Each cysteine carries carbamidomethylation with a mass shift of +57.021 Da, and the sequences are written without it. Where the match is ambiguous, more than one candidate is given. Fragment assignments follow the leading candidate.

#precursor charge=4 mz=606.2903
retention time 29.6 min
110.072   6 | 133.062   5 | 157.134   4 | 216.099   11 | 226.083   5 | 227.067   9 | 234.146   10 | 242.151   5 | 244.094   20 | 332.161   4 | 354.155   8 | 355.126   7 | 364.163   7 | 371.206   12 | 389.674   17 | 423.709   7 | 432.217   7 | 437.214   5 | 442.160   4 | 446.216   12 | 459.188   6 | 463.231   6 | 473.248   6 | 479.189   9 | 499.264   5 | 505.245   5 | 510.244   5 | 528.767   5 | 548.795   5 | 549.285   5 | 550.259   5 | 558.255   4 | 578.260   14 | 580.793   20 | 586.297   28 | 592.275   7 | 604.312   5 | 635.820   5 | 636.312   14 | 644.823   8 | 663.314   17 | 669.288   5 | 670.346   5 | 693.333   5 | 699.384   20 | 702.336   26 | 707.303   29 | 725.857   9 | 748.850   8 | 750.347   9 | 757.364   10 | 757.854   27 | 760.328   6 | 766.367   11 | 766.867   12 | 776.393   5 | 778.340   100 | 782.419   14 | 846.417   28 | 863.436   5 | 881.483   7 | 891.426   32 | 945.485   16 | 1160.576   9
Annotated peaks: y2 +SK (234.146), y3 +H (371.206), y4 +Q (499.264), y5 +S (586.297), y6 +L (699.384), y7 +M[Oxidation] (846.417), y7^2 (423.709), y8 +V (945.485), y8^2 (473.248), y10 +SQ (1160.576), y10^2 (580.793), y11^2 +Q (644.823), y12^2 +D (702.336), y13^2 +Q (766.367), b4 (479.189), b5 +V (578.260), b6 +E (707.303), b6^2 (354.155), b7 +A (778.340), b7^2 (389.674), b8 +L (891.426), b8^2 (446.216), b9^2 +Q (510.244), y7-64 (782.419), y8-64 (881.483), y9-17^2 (528.767), y10-64^2 (548.795), y11-18^2 (635.820), y11-17^2 (636.312), y12-18^2 (693.333), y13-18^2 (757.364), y13-17^2 (757.854), b7-18 (760.328), b8-18^2 (437.214), a7 (750.347), internal QS (216.099), internal LQ (242.151), internal QD (244.094), internal PEH (364.163), internal QDQS (459.188), internal PEHV (463.231), internal PEHVE (592.275), internal PEHVEA (663.314), imm(H) (110.072), y13^2+i (766.867)
Match: DPEHVEALQDQSQVM[Oxidation]LSQHSK
P(correct): 99%
Formula: C100H160N30O38S
Calculated monoisotopic mass: 2421.1231 Da
Precursor mass error: +3.7 ppm
Neutral mass: 2421.132 Da
Residues whose order the peaks leave open: D1-H4, S12-Q13, S20-K21

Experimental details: Material from Homo sapiens was analysed. Peptides were produced with trypsin as the protease. Fragmentation: HCD.